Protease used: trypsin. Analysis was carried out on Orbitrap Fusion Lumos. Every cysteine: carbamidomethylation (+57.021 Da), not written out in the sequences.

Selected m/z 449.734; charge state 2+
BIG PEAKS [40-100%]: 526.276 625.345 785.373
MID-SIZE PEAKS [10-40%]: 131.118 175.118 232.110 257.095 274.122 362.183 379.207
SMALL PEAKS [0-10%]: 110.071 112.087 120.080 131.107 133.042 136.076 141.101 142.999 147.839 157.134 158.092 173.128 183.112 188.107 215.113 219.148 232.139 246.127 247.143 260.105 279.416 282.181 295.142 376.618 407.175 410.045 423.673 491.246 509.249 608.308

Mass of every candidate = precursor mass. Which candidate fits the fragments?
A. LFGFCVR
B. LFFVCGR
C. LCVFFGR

C, i.e. LCVFFGR.

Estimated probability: 0.99
Annotated peaks: immonium R-NH3 (112.09) | immonium F (120.08) | immonium C(cam) (133.04) | y1-NH3+ (158.09) | y1+ (175.12) | y2-NH3+ (215.11) | internal-VF-CO (219.15) | internal-CV-CO (232.11) | y2+ (232.14) | a2+ (246.13) | internal-VF (247.14) | internal-CV (260.11) | b2+ (274.12) | internal-FF (295.14) | y3-NH3+ (362.18) | y3+ (379.21) | internal-CVF (407.18) | y4-NH3+ (509.25) | y4+ (526.28) | y5+ (625.35) | y6+ (785.37)